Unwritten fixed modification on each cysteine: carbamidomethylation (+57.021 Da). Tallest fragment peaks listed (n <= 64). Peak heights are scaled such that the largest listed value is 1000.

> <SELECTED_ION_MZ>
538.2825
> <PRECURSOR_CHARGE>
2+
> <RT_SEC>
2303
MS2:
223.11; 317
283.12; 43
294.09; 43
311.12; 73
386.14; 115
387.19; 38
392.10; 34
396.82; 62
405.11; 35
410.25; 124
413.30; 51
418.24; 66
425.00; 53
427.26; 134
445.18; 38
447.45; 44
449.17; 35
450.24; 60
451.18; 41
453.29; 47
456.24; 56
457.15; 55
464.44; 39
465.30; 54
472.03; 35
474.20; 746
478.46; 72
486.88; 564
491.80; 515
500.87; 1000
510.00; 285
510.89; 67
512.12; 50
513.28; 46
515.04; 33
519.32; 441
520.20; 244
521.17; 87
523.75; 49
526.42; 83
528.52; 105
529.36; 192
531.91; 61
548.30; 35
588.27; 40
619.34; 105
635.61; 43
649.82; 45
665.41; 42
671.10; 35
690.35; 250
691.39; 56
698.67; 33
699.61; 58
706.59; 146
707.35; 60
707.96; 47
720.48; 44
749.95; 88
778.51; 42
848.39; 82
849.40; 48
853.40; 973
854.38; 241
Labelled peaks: b9 2+ = 500.87, b8 = 853.40, y2 = 223.11, b7 = 690.35, b8 isotope = 854.38, prec-H2O 2+ = 529.36, b8 2+ = 427.26, y3 = 386.14, b6 = 619.34, b7 isotope = 691.39, y4 = 457.15, b3-H2O = 294.09, y3 isotope = 387.19, b4 = 449.17, b5 = 548.30
Peptide call: TPLHVAAYFG
Confidence in the match: 0.99
Also possible: none
Elemental formula: C52H74N12O13; Calculated mass: 1074.5498 Da; Share of listed intensity explained: 41%; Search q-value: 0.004; Neutral mass: 1074.550 Da; Termini: one end was not made by the enzyme

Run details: Recorded for this sample: run type: standard; material: synthetic tryptic peptide pool. Which instrument and fragmentation? Orbitrap Fusion ETD and CID. The fragment scans are low resolution (about ±0.5 m/z). No biological sample was used; the peptides were synthesised.